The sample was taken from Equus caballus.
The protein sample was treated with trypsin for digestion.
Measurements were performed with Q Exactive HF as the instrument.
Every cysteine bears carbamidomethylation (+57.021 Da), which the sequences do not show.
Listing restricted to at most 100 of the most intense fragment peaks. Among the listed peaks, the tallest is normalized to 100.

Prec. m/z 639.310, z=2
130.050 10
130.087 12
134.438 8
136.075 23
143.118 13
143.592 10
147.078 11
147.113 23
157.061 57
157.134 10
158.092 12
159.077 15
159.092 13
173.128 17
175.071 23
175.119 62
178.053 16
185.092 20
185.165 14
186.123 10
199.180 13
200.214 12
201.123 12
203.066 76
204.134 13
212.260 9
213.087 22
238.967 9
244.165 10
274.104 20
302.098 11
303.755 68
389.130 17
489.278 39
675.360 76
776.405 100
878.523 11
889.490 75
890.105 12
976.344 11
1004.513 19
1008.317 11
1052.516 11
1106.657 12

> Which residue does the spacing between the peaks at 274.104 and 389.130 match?
Taking the difference yields 115.026, in agreement with aspartate (D), residue mass 115.027.

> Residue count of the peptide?
Number of residues: 11.

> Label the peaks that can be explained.
y1+ +R 175.119
y4+ +NSL 489.278
y5+ +W 675.360
y6+ +T 776.405
y7+ +L 889.490
y8+ +D 1004.513
b2+ +SD 203.066
b3+ +A 274.104
b4+ +D 389.130
y1-NH3+ 158.092
a2+ 175.071
internal SL-CO 173.128
internal SL 201.123
internal DAD 302.098
Imm-W 159.092

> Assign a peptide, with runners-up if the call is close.
SDADLTWNSLR
Assignment confidence: 99%

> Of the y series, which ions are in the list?
y1, y4, y5, y6, y7 and y8.